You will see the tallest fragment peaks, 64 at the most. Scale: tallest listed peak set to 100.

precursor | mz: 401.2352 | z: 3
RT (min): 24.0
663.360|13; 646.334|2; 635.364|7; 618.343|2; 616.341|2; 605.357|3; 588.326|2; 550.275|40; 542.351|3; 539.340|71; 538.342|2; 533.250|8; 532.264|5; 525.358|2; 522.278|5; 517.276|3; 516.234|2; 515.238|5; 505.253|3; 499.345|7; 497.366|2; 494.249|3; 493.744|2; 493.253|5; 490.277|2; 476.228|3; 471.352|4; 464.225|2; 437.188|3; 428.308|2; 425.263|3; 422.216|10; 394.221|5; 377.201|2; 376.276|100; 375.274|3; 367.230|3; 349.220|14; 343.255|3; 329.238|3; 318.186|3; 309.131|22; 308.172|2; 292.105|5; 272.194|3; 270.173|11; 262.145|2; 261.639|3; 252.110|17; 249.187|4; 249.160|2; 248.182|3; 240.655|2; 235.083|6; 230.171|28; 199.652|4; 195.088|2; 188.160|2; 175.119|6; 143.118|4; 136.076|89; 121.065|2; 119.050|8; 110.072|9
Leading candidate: NHGIAGLYK[TMT6plex] (0.99)
Calculated mass: 1200.6818 Da
Bonds covered: 7 of 8
Protein match: Mitochondrial glutamate carrier 1 (Slc25a22, Q9D6M3)
Protein positions: 180-188
Observed mass: 1200.684 Da
Order not shown by the fragments: N1-H2
Labelled peaks: 376.276 y1, 539.340 y2, 270.173 y2(2+), 252.110 b2, 309.131 b3, 422.216 b4, 493.253 b5, 550.275 b6, 663.360 b7, 235.083 b2-NH3, 292.105 b3-NH3, 476.228 b5-NH3, 532.264 b6-H2O, 533.250 b6-NH3, 646.334 b7-NH3, 394.221 a4, 522.278 a6, 635.364 a7, 195.088 internal HG, 308.172 internal HGI, 110.072 immonium H, 136.076 immonium Y, 230.171 tag ion

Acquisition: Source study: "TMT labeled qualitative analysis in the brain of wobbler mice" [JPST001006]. Organism of origin: Mus musculus. Sample details: material: brain; tmt mix: wobbler and wild type; fraction: 12. Digestion of the proteins employed trypsin. Instrument | Q Exactive.